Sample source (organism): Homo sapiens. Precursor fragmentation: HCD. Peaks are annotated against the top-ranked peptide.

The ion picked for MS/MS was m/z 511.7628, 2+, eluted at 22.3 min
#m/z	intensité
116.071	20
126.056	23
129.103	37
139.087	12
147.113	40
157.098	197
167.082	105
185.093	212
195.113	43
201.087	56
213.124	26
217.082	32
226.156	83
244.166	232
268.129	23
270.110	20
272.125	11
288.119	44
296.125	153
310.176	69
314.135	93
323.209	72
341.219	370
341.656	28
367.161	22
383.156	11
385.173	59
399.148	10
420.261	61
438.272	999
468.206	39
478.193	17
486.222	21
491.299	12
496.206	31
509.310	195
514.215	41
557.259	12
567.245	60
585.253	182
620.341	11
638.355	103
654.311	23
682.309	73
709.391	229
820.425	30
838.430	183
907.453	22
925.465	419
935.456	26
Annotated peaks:
147.11,y(1)
244.17,y(2)
341.22,y(3)
438.27,y(4)
509.31,y(5)
638.36,y(6)
709.39,y(7)
838.43,y(8)
925.47,y(9)
185.09,b(2)
314.14,b(3)
385.17,b(4)
514.22,b(5)
585.25,b(6)
682.31,b(7)
129.10,y(1)-H2O
226.16,y(2)-H2O
323.21,y(3)-H2O
420.26,y(4)-H2O
620.34,y(6)-H2O
820.43,y(8)-H2O
907.45,y(9)-H2O
167.08,b(2)-H2O
296.13,b(3)-H2O
367.16,b(4)-H2O
496.21,b(5)-H2O
567.25,b(6)-H2O
157.10,a(2)
486.22,a(5)
557.26,a(6)
654.31,a(7)
195.11,internal-PP
201.09,internal-EA
217.08,internal-SE
270.11,internal-SEA-H2O
272.13,internal-AEA
288.12,internal-SEA
Candidate: PSEAEAPPPK
Assignment confidence: near certain
Not ruled out: n/a
Formula: C45H71N11O16
Bonds covered: 9 of 9
Organism: Homo sapiens
Observed mass: 1021.511 Da
Residues the ladder does not order: none